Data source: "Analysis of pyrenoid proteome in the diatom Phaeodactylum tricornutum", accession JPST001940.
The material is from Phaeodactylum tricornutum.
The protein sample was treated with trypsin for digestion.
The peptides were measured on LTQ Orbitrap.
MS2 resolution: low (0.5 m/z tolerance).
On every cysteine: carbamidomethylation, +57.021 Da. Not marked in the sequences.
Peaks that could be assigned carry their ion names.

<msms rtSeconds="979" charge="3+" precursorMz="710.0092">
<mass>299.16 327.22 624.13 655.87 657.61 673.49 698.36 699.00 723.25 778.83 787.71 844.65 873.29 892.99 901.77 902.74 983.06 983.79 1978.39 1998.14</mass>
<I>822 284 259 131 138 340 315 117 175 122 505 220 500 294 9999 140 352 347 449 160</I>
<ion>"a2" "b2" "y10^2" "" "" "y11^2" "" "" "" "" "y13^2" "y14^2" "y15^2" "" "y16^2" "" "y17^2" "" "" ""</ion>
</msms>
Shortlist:
- YYGGNEVVDQVEALCQKR (90%)
Modified residues: only the fixed ones
Calculated monoisotopic mass: 2127.0055 Da
Explained intensity: 85%
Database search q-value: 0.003
Protein: Serine hydroxymethyltransferase (PTTT1_LOCUS44092, A0A8J9TKJ8)
Position in protein: 64-81
Stretches of unproven order: E6-V7, D9-R18